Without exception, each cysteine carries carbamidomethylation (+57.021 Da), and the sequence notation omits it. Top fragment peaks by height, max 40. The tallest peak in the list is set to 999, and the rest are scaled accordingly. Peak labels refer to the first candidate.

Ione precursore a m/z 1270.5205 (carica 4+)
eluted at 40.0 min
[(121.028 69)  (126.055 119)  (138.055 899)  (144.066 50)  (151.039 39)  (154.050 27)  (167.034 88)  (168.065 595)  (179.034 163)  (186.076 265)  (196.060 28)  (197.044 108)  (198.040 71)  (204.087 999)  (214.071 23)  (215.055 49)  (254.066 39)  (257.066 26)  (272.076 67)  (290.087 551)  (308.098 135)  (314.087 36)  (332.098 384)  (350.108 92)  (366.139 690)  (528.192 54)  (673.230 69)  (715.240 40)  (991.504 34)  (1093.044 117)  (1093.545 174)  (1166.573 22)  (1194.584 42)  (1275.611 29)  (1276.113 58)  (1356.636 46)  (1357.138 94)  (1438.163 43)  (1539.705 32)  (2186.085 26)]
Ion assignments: none made
First choice: unknown

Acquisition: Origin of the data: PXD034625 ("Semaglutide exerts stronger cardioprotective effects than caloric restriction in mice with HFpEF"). The analysed material came from Mus musculus. Aged female mice were fed a high-fat diet with angiotensin II infusion to model HFpEF, then treated with semaglutide, vehicle or pair feeding, and compared with chow controls. Left ventricle and plasma proteomes were measured. Experimental condition: material: blood plasma. Proteolysis was carried out with trypsin. The experiment used HCD for fragmentation.